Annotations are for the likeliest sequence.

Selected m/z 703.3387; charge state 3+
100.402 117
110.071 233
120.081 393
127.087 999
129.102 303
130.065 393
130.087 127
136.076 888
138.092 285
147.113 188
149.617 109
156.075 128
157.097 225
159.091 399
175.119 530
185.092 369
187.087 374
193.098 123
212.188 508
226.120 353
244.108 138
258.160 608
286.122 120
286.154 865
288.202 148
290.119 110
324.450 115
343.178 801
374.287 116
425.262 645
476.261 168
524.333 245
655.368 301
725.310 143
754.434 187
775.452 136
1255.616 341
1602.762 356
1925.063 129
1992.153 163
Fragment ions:
136.08 immonium Y
286.15 b2
343.18 b3
425.26 y3
258.16 a2
175.12 y1
159.09 immonium W
185.09 int. PS
1602.76 y14
1255.62 y11
655.37 y5
524.33 y4
110.07 immonium H
157.10 int. PS-CO
754.43 y6
476.26 y8-H2O²⁺
288.20 y2
244.11 int. WG
Candidate: VWGYPSYGDNNTVMVHIR (secure)
Modified residues: none
Mass error: -0.1 ppm
Intensity explained: 58%
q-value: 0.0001
Protein: Transcriptional regulatory protein YvrH (yvrH, P94504)
Position in protein: 185-202
Species: Bacillus subtilis
Observed mass: 2106.994 Da
Order not fixed by the main ion series: V1-W2, P5-Y7, G8-T12

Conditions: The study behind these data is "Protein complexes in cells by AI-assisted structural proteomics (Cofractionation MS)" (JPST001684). The analysed material came from Bacillus subtilis subsp. subtilis str. 168. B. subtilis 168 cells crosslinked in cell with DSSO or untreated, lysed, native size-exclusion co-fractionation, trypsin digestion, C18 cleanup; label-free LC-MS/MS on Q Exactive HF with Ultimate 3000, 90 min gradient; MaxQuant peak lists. Sample details: strain: 168. Enzyme used for proteolysis: trypsin.